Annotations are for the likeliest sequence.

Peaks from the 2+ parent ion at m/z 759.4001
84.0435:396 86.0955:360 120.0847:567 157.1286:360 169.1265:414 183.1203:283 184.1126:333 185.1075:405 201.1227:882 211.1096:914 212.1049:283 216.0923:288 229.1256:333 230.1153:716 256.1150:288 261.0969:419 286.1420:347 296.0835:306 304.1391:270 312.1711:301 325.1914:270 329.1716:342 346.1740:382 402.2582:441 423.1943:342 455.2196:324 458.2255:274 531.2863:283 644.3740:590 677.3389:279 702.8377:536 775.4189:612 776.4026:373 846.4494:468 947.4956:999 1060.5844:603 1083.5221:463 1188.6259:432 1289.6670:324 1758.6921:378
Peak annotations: 402.2582 is y3; 531.2863 is y4; 644.3740 is y5; 775.4189 is y6; 846.4494 is y7; 947.4956 is y8; 1060.5844 is y9; 1188.6259 is y10; 1289.6670 is y11; 229.1256 is b2; 458.2255 is b4; 211.1096 is b2-18; 201.1227 is a2; 212.1049 is TQ-18 internal; 230.1153 is TQ internal; 84.0435 is imm. E-18; 86.0955 is imm. L/I
Proposed sequence: EVTQLTAMLEQVR (confidence 99%)
Modifications: none
Chemical formula: C64H112N18O22S
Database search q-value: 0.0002
Species: Apis mellifera
Measured neutral mass: 1516.786 Da
Cleavage: one end was not made by the enzyme
Residues the ladder does not order: E1-V2, Q11-R13

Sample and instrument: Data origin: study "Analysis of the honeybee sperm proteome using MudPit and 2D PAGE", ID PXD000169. Derived from Apis mellifera. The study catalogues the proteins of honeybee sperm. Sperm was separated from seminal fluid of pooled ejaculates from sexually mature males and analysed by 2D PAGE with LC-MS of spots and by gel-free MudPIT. Sample details: material: sperm; time: adult male, 2-3 weeks after emergence; method: MudPIT, strong cation exchange then C18, Agilent QTOF. For digestion, trypsin was used.